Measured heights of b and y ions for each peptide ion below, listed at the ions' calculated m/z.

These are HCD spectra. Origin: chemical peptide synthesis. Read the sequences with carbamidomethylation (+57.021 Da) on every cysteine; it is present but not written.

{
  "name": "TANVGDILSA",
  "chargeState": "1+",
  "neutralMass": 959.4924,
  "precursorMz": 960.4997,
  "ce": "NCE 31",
  "peak_mz": [173.09,177.09,287.14,290.17,386.20,443.22,558.25,671.34,784.42,871.45],
  "i": [18.1,3.7,100.0,6.9,28.4,9.6,77.2,38.9,8.9,2.4],
  "annotation": ["b2","y2","b3","y3","b4","b5","b6","b7","b8","b9"]
}

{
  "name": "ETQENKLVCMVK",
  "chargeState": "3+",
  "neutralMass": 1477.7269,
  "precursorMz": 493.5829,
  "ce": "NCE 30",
  "peak_mz": [147.11,231.10,246.18,318.66,377.22,439.25,496.27,537.25,560.80,624.83,636.32,675.35,749.40,991.54],
  "i": [39.0,3.3,27.7,3.4,19.5,17.2,21.4,100.0,22.0,23.9,71.5,9.5,30.2,2.8],
  "annotation": ["y1","b2","y2","y5^2","y3","y7^2","y8^2","y4","y9^2","y10^2","y5","y11^2","y6","y8"]
}

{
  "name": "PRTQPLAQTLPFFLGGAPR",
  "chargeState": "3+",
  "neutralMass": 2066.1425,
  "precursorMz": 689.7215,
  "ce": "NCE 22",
  "peak_mz": [272.17,290.66,343.21,347.21,382.72,400.23,446.75,457.25,481.27,483.27,497.28,537.81,553.82,570.34,602.35,652.36,675.88,693.40,717.40,749.41,764.44,805.96,834.47,864.47,892.50,898.50,961.53,993.55,1074.61,1106.63,1175.66],
  "i": [3.7,1.0,1.6,1.6,4.1,3.9,11.4,21.4,54.2,4.3,40.8,6.8,39.6,9.1,3.2,2.3,3.9,4.0,7.6,7.3,5.6,8.8,2.2,5.2,4.6,1.7,100.0,5.7,3.7,21.1,3.1],
  "annotation": ["y2","b5^2","y3","b6^2","b7^2","y4","b8^2","y5","y9^2","b4","b9^2","y10^2","b10^2","y6","b11^2","y12^2","b12^2","b6","y7","b13^2","b7","b14^2","b15^2","y8","b8","b17^2","y9","b9","y10","b10","y11"]
}

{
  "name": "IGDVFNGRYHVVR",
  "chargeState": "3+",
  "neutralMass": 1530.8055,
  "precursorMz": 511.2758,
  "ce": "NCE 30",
  "peak_mz": [171.11,175.12,274.19,286.14,385.21,443.75,500.78,510.31,574.31,580.29,623.84,629.82,681.36,709.87],
  "i": [6.0,9.9,0.8,7.4,0.9,2.7,6.3,0.8,23.6,1.0,26.2,2.1,28.0,100.0],
  "annotation": ["b2","y1","y2","b3","b4","y7^2","y8^2","y4","y9^2","b10^2","y10^2","b11^2","y11^2","y12^2"]
}

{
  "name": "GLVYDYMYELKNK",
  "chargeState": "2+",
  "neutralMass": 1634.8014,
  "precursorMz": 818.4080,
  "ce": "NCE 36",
  "peak_mz": [147.11,171.11,261.16,270.18,389.25,502.33,631.38,794.44,925.48,1088.54,1203.57,1366.63],
  "i": [35.6,100.0,73.7,64.7,54.0,45.4,30.5,44.3,36.1,46.3,32.6,23.2],
  "annotation": ["y1","b2","y2","b3","y3","y4","y5","y6","y7","y8","y9","y10"]
}